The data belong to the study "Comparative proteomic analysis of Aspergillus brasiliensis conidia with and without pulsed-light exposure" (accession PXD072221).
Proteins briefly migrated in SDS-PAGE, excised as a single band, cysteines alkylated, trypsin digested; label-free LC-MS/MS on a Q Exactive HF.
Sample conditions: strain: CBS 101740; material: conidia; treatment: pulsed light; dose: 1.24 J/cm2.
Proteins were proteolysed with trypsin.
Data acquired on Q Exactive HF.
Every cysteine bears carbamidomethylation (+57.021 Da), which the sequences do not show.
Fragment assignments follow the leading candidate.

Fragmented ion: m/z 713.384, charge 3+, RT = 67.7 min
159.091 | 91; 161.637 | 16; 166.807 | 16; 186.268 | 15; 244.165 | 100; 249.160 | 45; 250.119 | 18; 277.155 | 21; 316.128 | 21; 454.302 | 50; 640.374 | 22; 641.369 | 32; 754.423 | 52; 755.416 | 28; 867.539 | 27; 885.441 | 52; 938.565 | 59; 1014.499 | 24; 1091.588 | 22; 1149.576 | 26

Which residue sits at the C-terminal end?
K (lysine).

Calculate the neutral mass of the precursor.
Applying (m/z − 1.00728) × 3 yields 2137.130 Da.

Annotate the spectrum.
244.165 [y2], 454.302 [y4], 640.374 [y6], 754.423 [y7], 885.441 [y8], 1014.499 [y9], 641.369 [b6], 867.539 [b8], 938.565 [b9], 159.091 [W immonium]

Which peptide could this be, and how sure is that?
VKANEVILAWEMNGEPLPK (very strong)

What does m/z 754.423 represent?
m/z 754.423 represents y7, namely the last 7 residues (NGEPLPK), charge 1+.

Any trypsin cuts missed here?
No cut occurred after K2, so the count is 1.